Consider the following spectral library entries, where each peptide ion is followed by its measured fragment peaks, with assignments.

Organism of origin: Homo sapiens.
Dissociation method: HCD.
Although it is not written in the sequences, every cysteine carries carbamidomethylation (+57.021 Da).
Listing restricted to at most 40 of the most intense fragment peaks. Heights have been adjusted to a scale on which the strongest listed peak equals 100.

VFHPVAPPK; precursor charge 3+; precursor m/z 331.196
110.071  18 (imm(H))
120.080  9 (imm(F))
129.102  12 (y1-H2O)
130.086  5 (y1-NH3)
141.102  5 (int. AP-CO)
147.113  9 (y1)
166.061  23
169.097  6 (int. AP)
169.133  11 (int. PV-CO)
175.119  3
195.113  2 (int. PP)
197.128  5 (int. PV)
212.118  11
226.155  5 (y2-H2O)
235.118  4 (int. HP)
244.165  31 (y2)
257.139  33 (int. FH-CO)
268.108  33
268.165  7 (int. PVA)
276.668  8
285.134  88 (int. FH)
304.691  6 (y6^2)
323.207  6 (y3-H2O)
341.218  100 (y3)
365.218  8 (int. PVAP)
366.192  3 (b3-H2O)
373.220  5 (y7^2)
384.202  12 (b3)
405.224  6 (int. HPVA)
412.255  26 (y4)
419.240  5
448.232  3
453.260  7 (a4)
481.255  3 (b4)
511.323  2 (y5)
547.335  3
552.293  16
580.323  5 (b5)
608.376  48 (y6)
651.360  4 (b6)
How sure: high

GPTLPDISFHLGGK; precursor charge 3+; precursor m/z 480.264
110.072  12 (imm(H))
120.081  13 (imm(F))
127.087  48 (a2)
129.103  13 (y1-H2O)
147.113  7 (y1)
155.082  38 (b2)
169.134  10
185.093  21 (int. PD-CO)
187.145  35
197.130  9
201.124  8 (int. IS)
204.135  7 (y2)
210.124  9
211.109  8
213.088  78 (int. PD)
228.135  10 (a3)
238.120  40 (b3-H2O)
256.130  48 (b3)
261.157  23 (y3)
323.209  18
326.172  18 (int. LPD)
341.220  14
351.204  16 (b4-H2O)
357.527  9
372.169  14 (int. SFH)
374.241  24 (y4)
429.748  10 (y8^2)
485.253  13 (int. ISFH)
511.301  26 (y5)
526.782  10 (y10-H2O^2)
535.787  100 (y10^2)
542.259  7
655.333  7
658.370  21 (y6)
697.335  10 (int. PDISFH)
745.402  63 (y7)
810.414  8
858.487  39 (y8)
973.513  40 (y9)
1070.569  21 (y10)
How sure: high

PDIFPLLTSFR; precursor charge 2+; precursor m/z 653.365
135.080  2
185.093  6 (a2)
209.118  3
213.087  44 (b2)
228.134  2
236.127  4
261.160  2 (int. IF)
284.009  2
298.178  3 (a3)
313.025  4
326.172  52 (b3)
341.218  3
360.157  4
404.207  4
409.221  2 (y3)
417.249  5 (y7^2)
427.234  3
445.246  22 (a4)
473.241  27 (b4)
490.782  3 (y8^2)
510.267  6 (y4)
570.289  2 (b5)
623.353  5 (y5)
644.357  2 (precursor-H2O^2)
683.374  2 (b6)
736.435  4 (y6)
796.462  2 (b7)
833.490  100 (y7)
980.557  28 (y8)
1093.642  12 (y9)
1208.669  7 (y10)
How sure: high

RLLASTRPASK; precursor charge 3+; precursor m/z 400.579
129.102  67 (y1-H2O)
130.086  43 (y1-NH3)
147.113  29 (y1)
157.108  7
183.149  10
199.108  9
211.144  6
216.134  9 (y2-H2O)
225.172  5
234.145  10 (y2)
270.193  13 (b2)
383.276  30 (b3)
388.905  8
394.576  27 (precursor-H2O^3)
394.908  27 (precursor-NH3^3)
402.235  14 (y4)
426.317  6 (a4)
448.279  6 (b8^2)
454.313  20 (b4)
461.286  6
469.798  42
483.796  45 (b9^2)
492.308  10
492.807  10
504.804  16
512.305  7
512.808  7
513.315  98 (y10-H2O^2)
518.306  36 (b10-H2O^2)
527.312  100 (b10^2)
535.826  22
536.319  91
541.353  7
642.394  6 (b6)
659.386  8 (y6)
687.347  7
729.402  5
746.414  11 (y7)
781.469  10 (b7-NH3)
817.453  9 (y8)
How sure: high